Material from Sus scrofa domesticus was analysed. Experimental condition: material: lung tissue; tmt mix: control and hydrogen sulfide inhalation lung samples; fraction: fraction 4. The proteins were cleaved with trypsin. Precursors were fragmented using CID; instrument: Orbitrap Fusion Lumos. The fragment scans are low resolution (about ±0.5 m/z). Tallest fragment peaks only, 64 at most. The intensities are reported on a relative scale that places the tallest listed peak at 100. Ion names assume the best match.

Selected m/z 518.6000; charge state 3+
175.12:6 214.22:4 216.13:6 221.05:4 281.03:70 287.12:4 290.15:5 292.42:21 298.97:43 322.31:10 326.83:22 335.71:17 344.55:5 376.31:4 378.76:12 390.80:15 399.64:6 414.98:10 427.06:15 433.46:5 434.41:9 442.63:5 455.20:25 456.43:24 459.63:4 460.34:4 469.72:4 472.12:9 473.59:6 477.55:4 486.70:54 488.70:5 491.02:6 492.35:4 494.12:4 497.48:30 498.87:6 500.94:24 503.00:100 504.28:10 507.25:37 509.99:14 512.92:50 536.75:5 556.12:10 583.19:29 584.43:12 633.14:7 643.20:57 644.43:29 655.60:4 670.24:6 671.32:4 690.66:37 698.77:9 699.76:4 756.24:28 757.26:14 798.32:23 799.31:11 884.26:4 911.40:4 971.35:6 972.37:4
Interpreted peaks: y1 +R 175.12; y2 +D 290.15; y3 +H 427.06; y4 +E 556.12; y5 +S 643.20; y5²⁺ 322.31; y6 +L 756.24; y6²⁺ 378.76; y7 +Q 884.26; y7²⁺ 442.63; y8 +S 971.35; y8²⁺ 486.70; b1 +[+229.1629]-G 287.12; b3 +PA 455.20; b4 +Q 583.19; b5 +S 670.24; b5²⁺ 335.71; b6 +Q 798.32; b6²⁺ 399.64; b7 +L 911.40; b11²⁺ 690.66; b6-H2O²⁺ or y10³⁺ 390.80; y6 isotope 757.26; b6 isotope 799.31; y8 isotope 972.37
Ranking:
  [+229.1629]-GPAQSQLSEHDR, 0.99
Mods: a TMT 6/10/11-plex tag on the N-terminus | Formula: C61[13C]4H105N20[15N]O23 | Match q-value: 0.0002 | Residues the ladder does not order: P2-A3